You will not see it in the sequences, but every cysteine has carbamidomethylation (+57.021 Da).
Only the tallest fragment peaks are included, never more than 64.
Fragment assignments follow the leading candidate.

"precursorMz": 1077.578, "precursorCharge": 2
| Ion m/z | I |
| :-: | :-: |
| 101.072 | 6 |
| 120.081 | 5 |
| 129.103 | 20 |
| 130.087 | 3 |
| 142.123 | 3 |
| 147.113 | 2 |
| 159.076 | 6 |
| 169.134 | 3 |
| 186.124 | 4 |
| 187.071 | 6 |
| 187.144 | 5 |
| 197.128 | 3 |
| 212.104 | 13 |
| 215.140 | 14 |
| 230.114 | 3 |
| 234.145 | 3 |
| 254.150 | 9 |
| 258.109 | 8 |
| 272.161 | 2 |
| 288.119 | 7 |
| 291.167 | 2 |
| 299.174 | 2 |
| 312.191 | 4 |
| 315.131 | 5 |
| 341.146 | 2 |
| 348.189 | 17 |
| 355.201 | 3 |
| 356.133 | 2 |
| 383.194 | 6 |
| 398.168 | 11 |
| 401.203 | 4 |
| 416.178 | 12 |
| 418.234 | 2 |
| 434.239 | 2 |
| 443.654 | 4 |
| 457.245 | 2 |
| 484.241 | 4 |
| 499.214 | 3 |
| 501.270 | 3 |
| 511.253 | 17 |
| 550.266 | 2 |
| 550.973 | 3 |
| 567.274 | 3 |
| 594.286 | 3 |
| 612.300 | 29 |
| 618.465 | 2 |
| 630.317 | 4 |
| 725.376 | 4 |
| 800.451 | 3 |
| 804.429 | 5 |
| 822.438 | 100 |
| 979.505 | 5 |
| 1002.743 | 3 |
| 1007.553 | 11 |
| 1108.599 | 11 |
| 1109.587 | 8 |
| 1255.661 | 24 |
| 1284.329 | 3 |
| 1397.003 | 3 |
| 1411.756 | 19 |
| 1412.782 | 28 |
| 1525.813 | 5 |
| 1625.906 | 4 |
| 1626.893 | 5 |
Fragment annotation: 101.07 imm. Q | 120.08 imm. F | 129.10 y1-H2O+ | 130.09 y1-NH3+ | 147.11 y1+ | 159.08 internal TG | 186.12 internal GK | 187.07 internal GE | 187.14 a2+ | 197.13 b2-H2O+ | 212.10 internal QT-H2O | 215.14 b2+ | 230.11 internal QT | 234.15 y2+ | 254.15 b3-H2O+ | 258.11 internal EQ | 272.16 b3+ | 288.12 internal TGE | 291.17 y3+ | 312.19 internal PLT | 315.13 internal GEQ | 348.19 y4+ | 383.19 b4-H2O+ | 401.20 b4+ | 416.18 internal TGEQ | 434.24 internal FTGK | 511.25 y5+ | 594.29 y6-H2O+ | 612.30 y6+ | 630.32 b6+ | 725.38 y7+ | 804.43 y8-H2O+ | 822.44 y8+ | 1007.55 y10+ | 1108.60 y11+ | 1255.66 y12+ | 1411.76 y14+ | 1525.81 b15-NH3+ | 1625.91 y16+ | 1626.89 b16-NH3+
ID: LTGEQTIGVFTGKPLTYGGSK
Confidence: confident
Close rivals: nothing close
Modified residues: none
Chemical formula: C97H156N24O31
Monoisotopic mass: 2153.1368 Da
Cleavages seen: 17 of 20
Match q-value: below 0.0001
Source protein: Glutamate dehydrogenase (HMPREF9195_02299, A0AA87NKC4)
Position in protein: 165-185
Measured neutral mass: 2153.141 Da
Order not shown by the fragments: L1-T2, G8-V9, G12-K13

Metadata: Sample conditions: material: cell pellet. Digest: trypsin. Which instrument? Q Exactive.